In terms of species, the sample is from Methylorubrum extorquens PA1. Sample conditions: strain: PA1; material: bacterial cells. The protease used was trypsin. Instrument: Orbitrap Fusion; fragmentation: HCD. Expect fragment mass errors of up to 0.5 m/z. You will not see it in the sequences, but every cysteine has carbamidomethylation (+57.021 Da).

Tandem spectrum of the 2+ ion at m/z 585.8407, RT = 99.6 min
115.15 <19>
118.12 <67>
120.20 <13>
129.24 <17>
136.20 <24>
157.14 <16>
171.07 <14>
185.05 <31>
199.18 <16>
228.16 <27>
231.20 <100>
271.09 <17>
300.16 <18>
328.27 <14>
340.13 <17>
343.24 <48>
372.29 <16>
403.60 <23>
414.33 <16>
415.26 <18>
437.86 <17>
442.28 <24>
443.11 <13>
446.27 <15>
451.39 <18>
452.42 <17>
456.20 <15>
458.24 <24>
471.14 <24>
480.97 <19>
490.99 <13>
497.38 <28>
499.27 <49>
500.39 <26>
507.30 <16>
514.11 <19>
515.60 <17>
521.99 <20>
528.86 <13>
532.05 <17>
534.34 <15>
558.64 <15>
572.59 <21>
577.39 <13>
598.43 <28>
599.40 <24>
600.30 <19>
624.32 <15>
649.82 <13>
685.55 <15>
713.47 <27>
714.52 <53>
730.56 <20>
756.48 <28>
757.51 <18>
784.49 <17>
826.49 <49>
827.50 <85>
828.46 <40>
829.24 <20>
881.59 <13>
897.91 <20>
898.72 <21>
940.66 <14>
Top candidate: (+43.01)-ALDVDKAALLV [80%]; alternatively ALDVDK(+43.01)AALLV [5%]
These differ only in where the modification sits.
Peak assignments (top candidate): 115.15 b1, 118.12 y1, 228.16 b2, 231.20 y2, 343.24 b3, 414.33 a4 or b8^2, 415.26 y4, 442.28 b4, 528.86 y10^2, 756.48 b7, 757.51 b7 iso1, 827.50 b8, 940.66 b9